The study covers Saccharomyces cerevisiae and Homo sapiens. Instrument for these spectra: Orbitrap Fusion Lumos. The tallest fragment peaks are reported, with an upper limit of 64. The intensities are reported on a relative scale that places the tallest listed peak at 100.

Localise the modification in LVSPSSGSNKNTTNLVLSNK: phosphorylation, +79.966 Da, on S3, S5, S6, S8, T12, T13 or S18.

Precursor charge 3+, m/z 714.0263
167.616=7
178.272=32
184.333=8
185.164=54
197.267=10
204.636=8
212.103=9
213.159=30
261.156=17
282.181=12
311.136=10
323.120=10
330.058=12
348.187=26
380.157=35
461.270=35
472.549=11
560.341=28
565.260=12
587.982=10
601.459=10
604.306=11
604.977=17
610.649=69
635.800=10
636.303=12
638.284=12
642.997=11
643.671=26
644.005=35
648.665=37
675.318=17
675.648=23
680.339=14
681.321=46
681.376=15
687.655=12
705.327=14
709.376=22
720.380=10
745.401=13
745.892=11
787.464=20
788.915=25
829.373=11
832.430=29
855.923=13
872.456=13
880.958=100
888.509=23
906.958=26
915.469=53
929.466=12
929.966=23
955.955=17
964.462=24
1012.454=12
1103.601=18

Evidence: b3 at 380.157, y16 2+ at 832.430 and y17 2+ at 880.958. Fits S3. Does not fit S5. Ion evidence (b3 at 380.157, y16 2+ at 832.430 and y17 2+ at 880.958) fits S3, not S6. Judged by b3 at 380.157, y16 2+ at 832.430 and y17 2+ at 880.958, the fit is to S3 and not to S8. Modification site S3, peptide LVS[Phospho]PSSGSNKNTTNLVLSNK.

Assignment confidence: 0.99
Ion assignments: 185.164 -> a2, 213.159 -> b2, 261.156 -> y2, 282.181 -> b3-H3PO4, 348.187 -> y3, 380.157 -> b3, 461.270 -> y4, 560.341 -> y5, 745.401 -> y14 2+, 745.892 -> y14 2+ 13C, 787.464 -> y7, 788.915 -> y15 2+, 832.430 -> y16 2+, 880.958 -> y17 2+, 888.509 -> y8, 915.469 -> y18-H3PO4 2+, 964.462 -> y18 2+, 1103.601 -> y10